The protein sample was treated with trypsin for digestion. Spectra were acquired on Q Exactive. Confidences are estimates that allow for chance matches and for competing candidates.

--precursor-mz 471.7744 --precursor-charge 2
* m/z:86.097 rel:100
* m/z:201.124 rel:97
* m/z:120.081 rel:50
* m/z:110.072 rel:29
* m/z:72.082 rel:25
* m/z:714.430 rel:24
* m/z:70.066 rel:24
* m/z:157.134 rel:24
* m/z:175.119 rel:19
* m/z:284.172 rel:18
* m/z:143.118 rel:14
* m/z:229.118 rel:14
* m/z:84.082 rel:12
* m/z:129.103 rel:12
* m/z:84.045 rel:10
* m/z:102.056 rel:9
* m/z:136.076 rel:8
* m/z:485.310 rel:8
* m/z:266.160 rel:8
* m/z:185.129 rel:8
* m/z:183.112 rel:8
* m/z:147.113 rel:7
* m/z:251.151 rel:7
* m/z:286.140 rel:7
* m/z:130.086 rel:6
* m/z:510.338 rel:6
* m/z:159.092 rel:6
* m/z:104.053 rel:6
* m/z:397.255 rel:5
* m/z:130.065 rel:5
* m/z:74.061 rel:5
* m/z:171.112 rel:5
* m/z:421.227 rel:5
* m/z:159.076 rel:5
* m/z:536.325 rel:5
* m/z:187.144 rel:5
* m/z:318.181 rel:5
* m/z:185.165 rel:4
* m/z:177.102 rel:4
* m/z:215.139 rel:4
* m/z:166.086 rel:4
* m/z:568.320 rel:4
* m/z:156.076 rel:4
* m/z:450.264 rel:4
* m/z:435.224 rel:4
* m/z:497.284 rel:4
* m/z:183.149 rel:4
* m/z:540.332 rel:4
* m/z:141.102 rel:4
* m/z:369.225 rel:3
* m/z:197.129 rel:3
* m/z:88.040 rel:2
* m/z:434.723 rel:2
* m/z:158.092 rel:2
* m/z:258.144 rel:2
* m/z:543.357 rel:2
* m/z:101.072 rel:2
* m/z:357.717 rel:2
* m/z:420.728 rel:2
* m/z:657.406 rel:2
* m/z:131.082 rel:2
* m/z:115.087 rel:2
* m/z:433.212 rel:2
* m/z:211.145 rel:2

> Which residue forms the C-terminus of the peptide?
Lysine, written K.

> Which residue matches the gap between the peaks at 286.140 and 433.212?
Here the gap is 147.072, a match for phenylalanine (F) with its residue mass of 147.068.

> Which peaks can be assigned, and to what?
84.082 K-NH3 immonium
86.097 L/I immonium
88.040 a1
110.072 H immonium
120.081 F immonium
129.103 y1-H2O
130.086 y1-NH3
143.118 internal-LG-CO
147.113 y1
171.112 internal-LG
201.124 a2
229.118 b2
251.151 internal-LH
258.144 a3
266.160 y2-H2O
284.172 y2
286.140 b3
318.181 internal-LGF
357.717 y6++
397.255 y3
433.212 b4
510.338 y4
657.406 y5
714.430 y6

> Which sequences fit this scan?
{"DLGFLLHK": "99%"}

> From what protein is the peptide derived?
Small RNA 2'-O-methyltransferase (FRAAL0279, Q0RTY9), residues 22 to 29.